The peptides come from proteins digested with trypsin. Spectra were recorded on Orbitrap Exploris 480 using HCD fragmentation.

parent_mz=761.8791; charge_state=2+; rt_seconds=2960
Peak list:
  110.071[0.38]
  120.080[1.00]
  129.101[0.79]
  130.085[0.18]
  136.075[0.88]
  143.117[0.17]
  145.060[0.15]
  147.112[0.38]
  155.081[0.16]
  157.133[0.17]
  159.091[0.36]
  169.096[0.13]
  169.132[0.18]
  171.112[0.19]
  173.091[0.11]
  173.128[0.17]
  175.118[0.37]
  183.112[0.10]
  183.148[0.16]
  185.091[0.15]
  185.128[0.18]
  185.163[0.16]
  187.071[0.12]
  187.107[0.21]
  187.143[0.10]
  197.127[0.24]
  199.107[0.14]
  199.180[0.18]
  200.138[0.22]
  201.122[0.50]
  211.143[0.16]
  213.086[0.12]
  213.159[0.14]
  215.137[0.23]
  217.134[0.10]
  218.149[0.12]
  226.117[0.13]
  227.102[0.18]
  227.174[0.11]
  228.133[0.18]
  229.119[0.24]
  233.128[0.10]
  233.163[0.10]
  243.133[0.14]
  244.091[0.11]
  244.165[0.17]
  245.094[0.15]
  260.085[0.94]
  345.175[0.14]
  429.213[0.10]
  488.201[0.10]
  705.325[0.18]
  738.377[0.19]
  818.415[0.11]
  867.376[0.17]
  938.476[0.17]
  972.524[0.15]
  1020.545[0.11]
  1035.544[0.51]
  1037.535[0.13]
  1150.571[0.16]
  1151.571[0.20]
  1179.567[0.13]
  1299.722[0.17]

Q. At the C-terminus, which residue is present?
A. That is lysine (K).

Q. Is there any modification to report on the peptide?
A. No, there is none to report.

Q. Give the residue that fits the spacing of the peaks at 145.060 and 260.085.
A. The peaks are 115.025 apart, matching aspartate (D) with residue mass 115.027.

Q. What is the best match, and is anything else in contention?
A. SGDIDPSIMEFIAK, probability 99%

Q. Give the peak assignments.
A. y1 +K (147.11), y2 +A (218.15), y6 (738.38), y9 +PSI (1035.54), y10 +D (1150.57), b2 +SG (145.06), b3 +D (260.09), b5 +ID (488.20), y1-H2O (129.10), y1-NH3 (130.09), y2-H2O (200.14), y2-NH3 (201.12), internal PSIM (429.21), internal PSIMEF (705.33), F immonium (120.08), y10 M+1 (1151.57)

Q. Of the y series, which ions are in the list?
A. y1, y2, y6, y9 and y10.

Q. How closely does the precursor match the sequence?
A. Compared with the calculated m/z (761.8765), the error amounts to +3.4 ppm.

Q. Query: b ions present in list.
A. b2, b3 and b5.